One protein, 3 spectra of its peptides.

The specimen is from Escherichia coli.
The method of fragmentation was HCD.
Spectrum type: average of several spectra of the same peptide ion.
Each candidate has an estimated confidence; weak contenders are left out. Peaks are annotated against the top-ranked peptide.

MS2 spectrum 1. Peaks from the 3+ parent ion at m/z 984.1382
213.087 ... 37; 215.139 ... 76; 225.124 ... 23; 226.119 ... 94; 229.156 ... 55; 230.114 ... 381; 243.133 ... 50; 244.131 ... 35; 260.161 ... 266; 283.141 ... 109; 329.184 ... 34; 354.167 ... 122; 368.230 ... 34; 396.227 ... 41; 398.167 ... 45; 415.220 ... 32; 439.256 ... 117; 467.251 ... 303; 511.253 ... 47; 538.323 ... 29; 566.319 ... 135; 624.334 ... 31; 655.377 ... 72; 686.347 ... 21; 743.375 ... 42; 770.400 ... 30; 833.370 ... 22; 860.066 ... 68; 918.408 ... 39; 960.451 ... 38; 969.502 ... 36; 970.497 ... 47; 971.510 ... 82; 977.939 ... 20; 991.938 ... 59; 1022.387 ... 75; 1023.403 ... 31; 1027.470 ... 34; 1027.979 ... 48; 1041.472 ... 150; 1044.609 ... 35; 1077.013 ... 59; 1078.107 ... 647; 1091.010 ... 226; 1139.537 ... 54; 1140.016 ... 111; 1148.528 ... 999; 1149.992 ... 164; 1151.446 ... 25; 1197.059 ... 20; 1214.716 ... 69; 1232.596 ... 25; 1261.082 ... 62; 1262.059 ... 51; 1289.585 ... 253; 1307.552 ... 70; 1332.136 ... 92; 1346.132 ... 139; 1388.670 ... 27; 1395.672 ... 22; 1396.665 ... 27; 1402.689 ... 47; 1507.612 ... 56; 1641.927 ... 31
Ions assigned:
260.16,y(2) +IQ
655.38,y(6)
770.40,y(7) +D
1022.39,b(8)
1151.45,b(9) +E
1507.61,b(13)
918.41,b(16)(2+) +RAT
991.94,b(17)(2+) +F
1041.47,b(18)(2+) +V
1091.01,b(19)(2+) +V
1148.53,b(20)(2+) +D
1197.06,b(21)(2+) +P
1261.08,b(22)(2+) +Q
1289.59,b(23)(2+) +G
1346.13,b(24)(2+) +I
1402.69,b(25)(2+) +I
243.13,y(2)-NH3
1139.54,b(20)-H2O(2+)
1140.02,b(20)-NH3(2+)
213.09,internal DP
226.12,internal PQ
283.14,internal PQG
396.23,internal PQGI
398.17,internal DPQG
1023.40,b(8) isotope
Ranked matches:
1) NFDNMREDEGLADRATFVVDPQGIIQ | secure

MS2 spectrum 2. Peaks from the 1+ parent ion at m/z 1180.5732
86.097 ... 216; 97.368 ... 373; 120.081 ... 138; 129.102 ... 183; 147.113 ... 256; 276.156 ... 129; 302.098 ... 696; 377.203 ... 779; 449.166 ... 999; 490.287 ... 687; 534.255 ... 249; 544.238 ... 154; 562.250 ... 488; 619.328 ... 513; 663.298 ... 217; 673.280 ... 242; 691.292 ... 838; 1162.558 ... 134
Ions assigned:
147.11,y(1) +K
276.16,y(2) +E
377.20,y(3) +T
490.29,y(4) +I
619.33,y(5) +E
302.10,b(3) +N[Deamidated]GE
449.17,b(4) +F
562.25,b(5) +I
691.29,b(6) +E
129.10,y(1)-H2O
544.24,b(5)-H2O
673.28,b(6)-H2O
534.26,a(5)
663.30,a(6)
1162.56,p-H2O
86.10,imm. L/I
120.08,imm. F
Ranked matches:
1) N[Deamidated]GEFIEITEK | secure

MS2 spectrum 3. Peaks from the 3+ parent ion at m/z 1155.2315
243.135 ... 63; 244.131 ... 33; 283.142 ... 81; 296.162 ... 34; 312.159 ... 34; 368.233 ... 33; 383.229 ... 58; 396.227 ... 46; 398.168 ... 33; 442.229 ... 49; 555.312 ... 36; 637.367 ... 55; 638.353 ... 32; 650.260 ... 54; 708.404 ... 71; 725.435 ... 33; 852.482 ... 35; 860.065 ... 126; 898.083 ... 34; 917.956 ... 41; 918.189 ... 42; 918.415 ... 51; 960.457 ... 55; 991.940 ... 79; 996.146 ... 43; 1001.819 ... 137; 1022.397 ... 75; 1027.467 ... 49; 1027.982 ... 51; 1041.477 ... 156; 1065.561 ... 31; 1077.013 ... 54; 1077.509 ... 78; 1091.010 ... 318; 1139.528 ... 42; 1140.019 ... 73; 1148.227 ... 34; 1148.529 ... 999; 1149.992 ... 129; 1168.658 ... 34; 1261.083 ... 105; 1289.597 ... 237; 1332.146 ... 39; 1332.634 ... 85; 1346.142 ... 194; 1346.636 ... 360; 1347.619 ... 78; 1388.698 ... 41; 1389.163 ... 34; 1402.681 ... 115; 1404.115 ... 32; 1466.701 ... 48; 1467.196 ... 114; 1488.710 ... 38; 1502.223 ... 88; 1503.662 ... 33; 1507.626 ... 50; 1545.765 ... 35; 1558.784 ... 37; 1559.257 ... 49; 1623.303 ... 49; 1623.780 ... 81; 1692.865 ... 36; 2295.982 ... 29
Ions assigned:
1168.66,y(11)
1022.40,b(8)
1507.63,b(13)
918.42,b(16)(2+) +RAT
991.94,b(17)(2+) +F
1041.48,b(18)(2+) +V
1091.01,b(19)(2+) +V
1148.53,b(20)(2+) +D
1261.08,b(22)(2+) +PQ
1289.60,b(23)(2+) +G
1346.14,b(24)(2+) +I
1402.68,b(25)(2+) +I
1466.70,b(26)(2+) +Q
1502.22,b(27)(2+) +A
1558.78,b(28)(2+) +I
1623.30,b(29)(2+) +E
1139.53,b(20)-H2O(2+)
1140.02,b(20)-NH3(2+)
243.14,internal IE
283.14,internal PQG
312.16,internal VDP
396.23,internal PQGI
398.17,internal DPQG
442.23,internal QAIE
637.37,internal PQGIIQ
1346.64,b(24)(2+) isotope
1467.20,b(26)(2+) isotope
1623.78,b(29)(2+) isotope
Ranked matches:
1) NFDNMREDEGLADRATFVVDPQGIIQAIEVT | secure

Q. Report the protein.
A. Alkyl hydroperoxide reductase C (ahpC, P0AE08).

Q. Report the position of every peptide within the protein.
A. NGEFIEITEK (18-27), NFDNMREDEGLADRATFVVDPQGIIQ (107-132), NFDNMREDEGLADRATFVVDPQGIIQAIEVT (107-137).

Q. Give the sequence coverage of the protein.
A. 41 out of 187 residues (22%).